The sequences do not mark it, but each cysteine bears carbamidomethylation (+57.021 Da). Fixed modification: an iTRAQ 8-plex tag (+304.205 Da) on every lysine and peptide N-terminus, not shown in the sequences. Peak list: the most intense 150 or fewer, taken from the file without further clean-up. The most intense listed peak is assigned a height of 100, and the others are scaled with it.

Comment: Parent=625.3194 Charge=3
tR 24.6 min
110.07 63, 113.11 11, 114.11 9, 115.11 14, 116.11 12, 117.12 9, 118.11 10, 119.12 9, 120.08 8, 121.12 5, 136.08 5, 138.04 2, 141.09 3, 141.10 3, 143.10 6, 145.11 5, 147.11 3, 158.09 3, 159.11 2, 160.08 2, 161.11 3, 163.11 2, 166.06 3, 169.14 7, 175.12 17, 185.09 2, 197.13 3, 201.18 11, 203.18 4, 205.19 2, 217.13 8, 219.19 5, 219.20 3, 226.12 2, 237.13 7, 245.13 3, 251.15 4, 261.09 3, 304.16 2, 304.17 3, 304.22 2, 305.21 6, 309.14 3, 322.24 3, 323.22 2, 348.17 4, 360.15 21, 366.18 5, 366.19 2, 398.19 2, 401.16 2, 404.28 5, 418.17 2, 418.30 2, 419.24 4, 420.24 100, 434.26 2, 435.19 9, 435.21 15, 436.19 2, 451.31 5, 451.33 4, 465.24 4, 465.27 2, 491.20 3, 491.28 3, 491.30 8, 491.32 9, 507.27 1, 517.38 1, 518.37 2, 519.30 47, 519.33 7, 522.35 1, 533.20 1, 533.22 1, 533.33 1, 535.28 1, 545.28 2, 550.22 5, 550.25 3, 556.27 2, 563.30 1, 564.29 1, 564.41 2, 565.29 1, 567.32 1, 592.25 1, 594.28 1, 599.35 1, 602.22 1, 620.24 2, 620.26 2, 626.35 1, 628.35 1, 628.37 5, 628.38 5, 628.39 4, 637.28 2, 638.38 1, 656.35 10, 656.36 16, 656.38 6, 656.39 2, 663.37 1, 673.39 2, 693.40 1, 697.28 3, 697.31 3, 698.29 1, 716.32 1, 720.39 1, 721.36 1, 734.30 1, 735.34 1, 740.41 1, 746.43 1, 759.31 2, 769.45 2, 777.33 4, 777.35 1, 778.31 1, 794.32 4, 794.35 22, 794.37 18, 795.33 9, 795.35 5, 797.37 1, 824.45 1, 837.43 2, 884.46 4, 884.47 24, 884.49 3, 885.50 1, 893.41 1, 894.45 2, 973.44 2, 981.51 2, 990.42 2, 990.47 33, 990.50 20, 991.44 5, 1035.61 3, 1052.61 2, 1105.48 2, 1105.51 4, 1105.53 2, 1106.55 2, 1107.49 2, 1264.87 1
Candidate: DVHLDPVPFDMER
Reliability: 99%
Chemical formula: C76[13C]7H128N21[15N]O25S
Calculated mass: 1872.9347 Da
Error: +0.9 ppm
Backbone bonds with an ion: 12 of 12
Order not shown by the fragments: none
What each peak is: 110.07 is immonium H, 113.11 is reporter ion, 114.11 is reporter ion, 115.11 is reporter ion, 116.11 is reporter ion, 117.12 is reporter ion, 118.11 is reporter ion, 119.12 is reporter ion, 121.12 is reporter ion, 158.09 is y1-NH3+, 175.12 is y1+, 197.13 is internal-PV, 217.13 is internal-PF-CO, 237.13 is internal-VH, 245.13 is internal-PF, 251.15 is internal-HL, 304.16 is y2+, 305.21 is tag ion, 360.15 is internal-PFD, 366.18 is internal-HLD, 418.17 is y3-NH3+, 420.24 is b1+, 435.21 is y3+, 491.32 is a2+, 519.30 is b2+, 533.20 is y4-NH3+, 550.22 is y4+, 556.27 is internal-PVPFD, 620.24 is internal-PFDME, 628.37 is a3+, 656.36 is b3+, 697.31 is y5+, 769.45 is b4+, 777.33 is y6-NH3+, 794.35 is y6+, 795.35 is y6+ M+1, 884.47 is b5+, 893.41 is y7+, 973.44 is y8-NH3+, 981.51 is b6+, 990.47 is y8+, 1105.51 is y9+

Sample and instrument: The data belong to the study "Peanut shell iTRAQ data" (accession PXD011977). The sample was obtained from Arachis hypogaea. The sample: run type: fraction series; material: shell; extract: high-pH reversed-phase peptide fraction; itraq channels: mixed treatment conditions. Protease: trypsin. Analysis was carried out on TripleTOF 5600.